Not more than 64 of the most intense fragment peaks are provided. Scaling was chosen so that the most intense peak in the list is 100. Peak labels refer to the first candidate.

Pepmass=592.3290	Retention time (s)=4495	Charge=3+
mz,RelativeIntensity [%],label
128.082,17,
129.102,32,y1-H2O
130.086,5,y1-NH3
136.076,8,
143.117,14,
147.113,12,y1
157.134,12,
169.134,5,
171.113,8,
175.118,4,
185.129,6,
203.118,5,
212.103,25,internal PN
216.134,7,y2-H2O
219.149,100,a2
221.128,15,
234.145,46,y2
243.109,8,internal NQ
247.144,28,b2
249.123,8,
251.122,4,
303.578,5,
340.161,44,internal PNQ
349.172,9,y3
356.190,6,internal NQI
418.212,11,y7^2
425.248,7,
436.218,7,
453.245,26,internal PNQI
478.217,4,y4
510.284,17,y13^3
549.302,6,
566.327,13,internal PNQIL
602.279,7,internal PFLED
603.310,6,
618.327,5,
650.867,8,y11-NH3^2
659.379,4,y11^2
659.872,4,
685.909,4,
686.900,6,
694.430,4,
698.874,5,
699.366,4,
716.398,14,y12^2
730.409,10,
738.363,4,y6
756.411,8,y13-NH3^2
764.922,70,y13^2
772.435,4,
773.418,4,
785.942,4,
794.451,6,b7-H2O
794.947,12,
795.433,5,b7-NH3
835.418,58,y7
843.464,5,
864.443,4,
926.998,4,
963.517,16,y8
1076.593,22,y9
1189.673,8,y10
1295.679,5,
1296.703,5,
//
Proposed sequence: VFPNQILKPFLEDSK (prob. 0.99)
Mods: none; Theoretical neutral mass: 1773.9665 Da; Precursor mass error: -0.8 ppm; Bond coverage: 12 of 14; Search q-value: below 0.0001; Neutral mass: 1773.965 Da; Order not fixed by the main ion series: V1-F2, F10-L11

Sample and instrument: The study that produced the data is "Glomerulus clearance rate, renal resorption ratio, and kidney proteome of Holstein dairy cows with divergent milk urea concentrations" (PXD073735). In terms of species, the sample is from Bos taurus. Sample conditions: strain: German Holstein; material: kidney cortex and medulla; medium: total mixed ration, 15% crude protein. The peptides result from digestion with trypsin. The instrument in this experiment was Q Exactive HF.